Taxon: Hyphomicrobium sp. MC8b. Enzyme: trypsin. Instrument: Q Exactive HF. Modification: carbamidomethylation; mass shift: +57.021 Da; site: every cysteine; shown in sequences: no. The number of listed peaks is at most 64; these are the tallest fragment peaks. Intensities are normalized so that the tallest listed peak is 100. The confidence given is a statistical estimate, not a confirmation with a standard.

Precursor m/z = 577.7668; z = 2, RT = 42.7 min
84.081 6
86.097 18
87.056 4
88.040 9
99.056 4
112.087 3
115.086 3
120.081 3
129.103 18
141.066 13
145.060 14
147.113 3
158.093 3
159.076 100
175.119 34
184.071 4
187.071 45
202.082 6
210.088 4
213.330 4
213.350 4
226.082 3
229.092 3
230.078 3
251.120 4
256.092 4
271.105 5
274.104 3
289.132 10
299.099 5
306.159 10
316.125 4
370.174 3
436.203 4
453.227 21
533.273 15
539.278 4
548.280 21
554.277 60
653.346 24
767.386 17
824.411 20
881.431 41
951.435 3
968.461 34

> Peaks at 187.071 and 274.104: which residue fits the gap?
A gap of 87.033 fits serine (S), residue mass 87.032.

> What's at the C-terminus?
R = arginine.

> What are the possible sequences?
DASGGNVTFMR [0.99]

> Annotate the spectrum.
87.056 Imm-N, 88.040 a1, 112.087 Imm-R-NH3, 120.081 Imm-F, 145.060 internal-SG, 158.093 y1-NH3, 159.076 a2, 175.119 y1, 184.071 internal-SGG-H2O, 187.071 b2, 202.082 internal-SGG, 229.092 internal-GGN, 256.092 b3-H2O, 274.104 b3, 289.132 y2-NH3, 306.159 y2, 316.125 internal-SGGN, 436.203 y3-NH3, 453.227 y3, 554.277 y4, 653.346 y5, 767.386 y6, 824.411 y7, 881.431 y8, 951.435 y9-NH3, 968.461 y9

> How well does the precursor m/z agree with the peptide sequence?
The theoretical m/z is 577.7666, which gives an error of +0.4 ppm.

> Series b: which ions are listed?
b2 and b3.